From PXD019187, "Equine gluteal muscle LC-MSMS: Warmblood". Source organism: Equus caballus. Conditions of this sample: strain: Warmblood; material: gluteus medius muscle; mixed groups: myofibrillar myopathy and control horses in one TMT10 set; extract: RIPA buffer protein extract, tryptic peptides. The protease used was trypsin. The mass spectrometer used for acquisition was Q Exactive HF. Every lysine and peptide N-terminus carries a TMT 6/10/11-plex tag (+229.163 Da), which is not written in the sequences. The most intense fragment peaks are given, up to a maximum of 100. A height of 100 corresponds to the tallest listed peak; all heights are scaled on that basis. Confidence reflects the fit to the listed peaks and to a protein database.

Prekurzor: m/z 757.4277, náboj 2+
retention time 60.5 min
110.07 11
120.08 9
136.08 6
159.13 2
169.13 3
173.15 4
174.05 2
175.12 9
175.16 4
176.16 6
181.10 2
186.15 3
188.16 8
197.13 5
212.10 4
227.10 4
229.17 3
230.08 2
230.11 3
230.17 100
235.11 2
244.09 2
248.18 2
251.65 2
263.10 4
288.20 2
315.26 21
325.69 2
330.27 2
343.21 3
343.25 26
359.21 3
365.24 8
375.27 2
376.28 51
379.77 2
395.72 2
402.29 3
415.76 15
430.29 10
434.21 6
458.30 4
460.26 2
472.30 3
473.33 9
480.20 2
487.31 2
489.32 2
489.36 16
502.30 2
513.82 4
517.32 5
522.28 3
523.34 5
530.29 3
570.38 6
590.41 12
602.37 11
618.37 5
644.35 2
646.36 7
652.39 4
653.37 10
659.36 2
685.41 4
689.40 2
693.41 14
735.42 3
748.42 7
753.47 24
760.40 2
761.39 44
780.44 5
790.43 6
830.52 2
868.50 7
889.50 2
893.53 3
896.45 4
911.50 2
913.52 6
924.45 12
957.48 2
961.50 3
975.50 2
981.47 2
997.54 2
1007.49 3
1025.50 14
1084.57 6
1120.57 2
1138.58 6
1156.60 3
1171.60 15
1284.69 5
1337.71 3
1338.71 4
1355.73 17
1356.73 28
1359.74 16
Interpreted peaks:
Imm-Y 136.08
intact tag 230.17
a1 315.26
b1 343.25
y1 376.28
a2 402.29
b2 430.29
a3 489.32
y2 489.36
b3 517.32
y3 590.41
a4 618.37
b4 646.36
prec-H2O(2+) 748.42
y4 753.47
b5 761.39
y5 868.50
a6 896.45
b6 924.45
y6 997.54
b7-H2O 1007.49
b7 1025.50
y7 1084.57
b8-H2O 1120.57
b8 1138.58
y8 1171.60
Possible peptides:
1. LSSEDYTLK (0.99)
Modified residues: only the fixed ones
Chemical formula: C62[13C]8H114N12[15N]2O22
Calculated monoisotopic mass: 1512.8441 Da
Error: -2.2 ppm
Explained intensity: 54%
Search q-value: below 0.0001
Protein's organism: Equus caballus
Measured neutral mass: 1512.841 Da